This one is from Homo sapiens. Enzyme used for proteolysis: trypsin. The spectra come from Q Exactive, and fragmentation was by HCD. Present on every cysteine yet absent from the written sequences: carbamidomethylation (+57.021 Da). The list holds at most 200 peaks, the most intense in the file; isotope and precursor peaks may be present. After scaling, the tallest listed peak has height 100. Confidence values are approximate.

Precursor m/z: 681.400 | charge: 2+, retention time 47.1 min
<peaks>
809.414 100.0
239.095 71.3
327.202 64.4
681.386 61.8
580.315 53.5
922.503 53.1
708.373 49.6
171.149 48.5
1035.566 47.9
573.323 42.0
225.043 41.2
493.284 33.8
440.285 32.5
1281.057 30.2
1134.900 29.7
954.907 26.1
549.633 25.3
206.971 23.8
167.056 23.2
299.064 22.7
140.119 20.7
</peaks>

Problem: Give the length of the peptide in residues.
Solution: 12 amino acid residues.

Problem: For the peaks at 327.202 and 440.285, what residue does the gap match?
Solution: Spacing 113.083 -> leucine or isoleucine (L/I), residue mass 113.084.

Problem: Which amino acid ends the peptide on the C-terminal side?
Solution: Arginine, R.

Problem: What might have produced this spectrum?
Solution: VVQLITQSPSQR(+6) [confident, 99%]

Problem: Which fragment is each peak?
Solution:
ion	m/z
y4	493.284
y5	580.315
y6	708.373
y7	809.414
y8	922.503
b3	327.202
b4	440.285
y10-H2O 2+	573.323
a2	171.149